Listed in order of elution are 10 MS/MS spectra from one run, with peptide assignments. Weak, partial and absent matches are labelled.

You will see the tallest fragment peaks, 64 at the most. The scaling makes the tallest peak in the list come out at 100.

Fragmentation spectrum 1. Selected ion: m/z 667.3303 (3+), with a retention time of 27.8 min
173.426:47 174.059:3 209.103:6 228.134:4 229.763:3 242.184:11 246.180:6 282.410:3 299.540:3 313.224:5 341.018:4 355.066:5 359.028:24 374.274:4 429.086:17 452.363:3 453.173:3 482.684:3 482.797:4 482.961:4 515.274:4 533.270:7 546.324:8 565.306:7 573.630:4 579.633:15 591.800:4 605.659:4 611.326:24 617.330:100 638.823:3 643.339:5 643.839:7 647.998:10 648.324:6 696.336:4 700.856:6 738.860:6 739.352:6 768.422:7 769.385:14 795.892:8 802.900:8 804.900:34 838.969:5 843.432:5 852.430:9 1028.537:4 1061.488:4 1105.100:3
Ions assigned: nothing assigned
Call: none found

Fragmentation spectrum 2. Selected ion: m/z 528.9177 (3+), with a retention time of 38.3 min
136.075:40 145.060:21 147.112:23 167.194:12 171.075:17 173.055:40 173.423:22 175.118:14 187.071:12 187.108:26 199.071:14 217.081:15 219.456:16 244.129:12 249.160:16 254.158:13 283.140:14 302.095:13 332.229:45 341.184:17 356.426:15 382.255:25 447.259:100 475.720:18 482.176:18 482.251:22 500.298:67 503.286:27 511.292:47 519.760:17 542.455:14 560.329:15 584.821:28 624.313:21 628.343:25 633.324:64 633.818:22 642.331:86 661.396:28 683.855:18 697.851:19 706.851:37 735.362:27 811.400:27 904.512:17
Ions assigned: nothing assigned
Call: unknown

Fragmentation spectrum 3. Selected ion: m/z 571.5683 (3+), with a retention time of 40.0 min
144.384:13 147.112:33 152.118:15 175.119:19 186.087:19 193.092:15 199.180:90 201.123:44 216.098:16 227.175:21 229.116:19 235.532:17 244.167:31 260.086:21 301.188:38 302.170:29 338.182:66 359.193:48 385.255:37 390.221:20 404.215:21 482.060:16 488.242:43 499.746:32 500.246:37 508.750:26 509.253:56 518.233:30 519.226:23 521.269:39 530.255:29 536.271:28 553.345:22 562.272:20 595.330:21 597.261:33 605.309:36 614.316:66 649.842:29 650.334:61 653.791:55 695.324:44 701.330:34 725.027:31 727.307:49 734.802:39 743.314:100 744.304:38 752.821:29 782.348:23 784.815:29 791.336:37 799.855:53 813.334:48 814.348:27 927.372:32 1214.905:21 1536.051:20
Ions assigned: 147.11 [y1], 260.09 [b3], 488.24 [y8²⁺], 653.79 [y11²⁺], 727.31 [y12²⁺], 752.82 [y13-CH4SO²⁺], 784.82 [y13²⁺], 813.33 [y14²⁺]
Call: SGDM[Oxidation]SEDDRDLAEEK
Estimated confidence: probable, 85%

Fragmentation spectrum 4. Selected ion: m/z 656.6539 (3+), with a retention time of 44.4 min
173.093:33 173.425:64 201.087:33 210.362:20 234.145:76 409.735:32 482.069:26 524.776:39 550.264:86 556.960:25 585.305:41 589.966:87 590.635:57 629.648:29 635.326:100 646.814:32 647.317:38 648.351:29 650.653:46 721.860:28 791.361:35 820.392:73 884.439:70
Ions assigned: 173.09 [a2], 201.09 [b2], 234.15 [y2], 409.74 [y7²⁺], 524.78 [y9²⁺], 635.33 [p-CH4SO³⁺], 650.65 [p-H2O³⁺], 791.36 [b7], 820.39 [y14²⁺], 884.44 [y15²⁺]
Call: AEKDTVM[Oxidation]ETEEKEVVSK
Estimated confidence: probable, 90%

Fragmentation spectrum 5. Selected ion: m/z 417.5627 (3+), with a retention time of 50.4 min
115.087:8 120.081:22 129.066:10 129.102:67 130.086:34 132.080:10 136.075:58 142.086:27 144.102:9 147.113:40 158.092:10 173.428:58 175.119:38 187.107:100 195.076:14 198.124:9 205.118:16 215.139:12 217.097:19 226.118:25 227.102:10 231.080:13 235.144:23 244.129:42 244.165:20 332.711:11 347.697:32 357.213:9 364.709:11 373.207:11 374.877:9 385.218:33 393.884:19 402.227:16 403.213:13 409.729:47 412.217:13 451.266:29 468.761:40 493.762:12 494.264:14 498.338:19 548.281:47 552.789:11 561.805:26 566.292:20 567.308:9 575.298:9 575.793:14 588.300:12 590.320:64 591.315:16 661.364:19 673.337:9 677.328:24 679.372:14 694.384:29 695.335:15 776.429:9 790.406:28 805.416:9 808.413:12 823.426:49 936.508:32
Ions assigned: nothing assigned
Call: unknown

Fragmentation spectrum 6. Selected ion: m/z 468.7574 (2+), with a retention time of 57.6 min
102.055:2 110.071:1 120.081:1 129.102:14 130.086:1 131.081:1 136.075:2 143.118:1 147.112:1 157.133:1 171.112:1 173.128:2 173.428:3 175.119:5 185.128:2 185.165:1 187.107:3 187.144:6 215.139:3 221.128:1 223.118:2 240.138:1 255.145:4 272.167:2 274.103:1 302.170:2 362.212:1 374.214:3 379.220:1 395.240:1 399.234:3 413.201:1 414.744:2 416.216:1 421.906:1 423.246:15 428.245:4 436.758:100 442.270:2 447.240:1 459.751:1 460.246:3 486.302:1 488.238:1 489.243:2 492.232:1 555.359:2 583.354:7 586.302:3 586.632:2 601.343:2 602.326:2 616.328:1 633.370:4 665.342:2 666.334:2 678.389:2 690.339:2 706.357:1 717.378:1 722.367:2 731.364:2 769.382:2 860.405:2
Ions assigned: 120.08 [Imm-F], 175.12 [y1], 255.15 [y2-NH3], 395.24 [y6²⁺], 436.76 [p-CH4SO²⁺], 459.75 [p-H2O²⁺], 460.25 [p-NH3²⁺], 486.30 [y4], 601.34 [b5-CH4SO], 633.37 [y5], 665.34 [b5]
Call: M[Oxidation]RFTLPR
Estimated confidence: probable, 90%

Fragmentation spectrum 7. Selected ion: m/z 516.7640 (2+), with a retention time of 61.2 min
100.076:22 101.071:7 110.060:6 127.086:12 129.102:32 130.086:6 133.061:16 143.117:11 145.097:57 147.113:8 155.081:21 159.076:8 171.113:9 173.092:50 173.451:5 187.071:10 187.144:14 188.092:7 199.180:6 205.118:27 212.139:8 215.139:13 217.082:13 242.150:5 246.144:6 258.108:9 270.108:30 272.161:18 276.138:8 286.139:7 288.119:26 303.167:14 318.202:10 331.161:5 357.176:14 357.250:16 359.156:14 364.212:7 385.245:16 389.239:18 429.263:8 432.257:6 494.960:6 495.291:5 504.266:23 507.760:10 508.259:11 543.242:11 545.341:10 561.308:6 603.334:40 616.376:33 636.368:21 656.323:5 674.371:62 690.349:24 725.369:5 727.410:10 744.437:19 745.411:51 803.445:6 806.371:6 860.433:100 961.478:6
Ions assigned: nothing assigned
Call: not identified
Part of the spectrum fits: M[Oxidation]KTLAELQAIREK (3+, m/z 516.29): 147.11 [y1], 276.14 [b2], 432.26 [y3], 545.34 [y4], 561.31 [b5], 616.38 [y5], 690.35 [b6], 744.44 [y6]

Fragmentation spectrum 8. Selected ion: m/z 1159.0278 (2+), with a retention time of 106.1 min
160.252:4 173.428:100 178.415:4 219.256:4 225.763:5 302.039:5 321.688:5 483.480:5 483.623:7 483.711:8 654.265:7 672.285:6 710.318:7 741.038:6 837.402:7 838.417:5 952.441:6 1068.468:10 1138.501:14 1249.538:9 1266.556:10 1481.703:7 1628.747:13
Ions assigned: 672.29 [b7-H2O], 837.40 [y7], 952.44 [y8], 1138.50 [y10], 1249.54 [y11-NH3], 1266.56 [y11]
Call: TTEDGSVFTLQADDGQNYDLK
Estimated confidence: uncertain, 60%

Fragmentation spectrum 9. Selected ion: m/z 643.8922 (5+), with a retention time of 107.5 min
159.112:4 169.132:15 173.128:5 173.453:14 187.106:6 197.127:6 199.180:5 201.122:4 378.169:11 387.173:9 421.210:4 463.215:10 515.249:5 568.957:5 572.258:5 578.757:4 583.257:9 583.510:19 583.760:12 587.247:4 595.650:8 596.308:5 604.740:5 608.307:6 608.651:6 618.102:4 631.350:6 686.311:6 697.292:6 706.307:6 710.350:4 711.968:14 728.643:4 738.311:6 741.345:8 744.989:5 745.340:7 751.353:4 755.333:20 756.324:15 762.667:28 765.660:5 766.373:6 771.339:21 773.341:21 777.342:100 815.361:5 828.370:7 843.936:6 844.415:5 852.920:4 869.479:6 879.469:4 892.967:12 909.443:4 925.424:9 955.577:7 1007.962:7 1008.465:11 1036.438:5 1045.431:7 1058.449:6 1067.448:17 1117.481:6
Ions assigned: nothing assigned
Call: none found

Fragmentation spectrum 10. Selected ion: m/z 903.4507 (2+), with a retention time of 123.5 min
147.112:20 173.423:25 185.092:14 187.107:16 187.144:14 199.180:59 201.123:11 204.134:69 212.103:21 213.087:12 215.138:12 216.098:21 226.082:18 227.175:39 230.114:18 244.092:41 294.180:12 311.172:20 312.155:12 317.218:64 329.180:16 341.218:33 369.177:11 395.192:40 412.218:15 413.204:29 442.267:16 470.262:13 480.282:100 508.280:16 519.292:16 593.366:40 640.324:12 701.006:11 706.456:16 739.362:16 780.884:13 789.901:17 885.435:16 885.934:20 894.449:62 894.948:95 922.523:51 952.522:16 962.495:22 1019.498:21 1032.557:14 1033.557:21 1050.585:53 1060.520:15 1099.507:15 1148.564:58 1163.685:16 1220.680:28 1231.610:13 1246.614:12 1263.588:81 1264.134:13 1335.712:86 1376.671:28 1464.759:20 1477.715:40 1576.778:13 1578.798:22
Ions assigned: nothing assigned
Call: unknown

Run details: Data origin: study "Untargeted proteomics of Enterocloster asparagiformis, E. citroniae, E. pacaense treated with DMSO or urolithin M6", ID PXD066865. The sample: material: cell lysate; treatment: vehicle (DMSO); time: 4 h. The peptides result from digestion with trypsin. The instrument in this experiment was Orbitrap Fusion.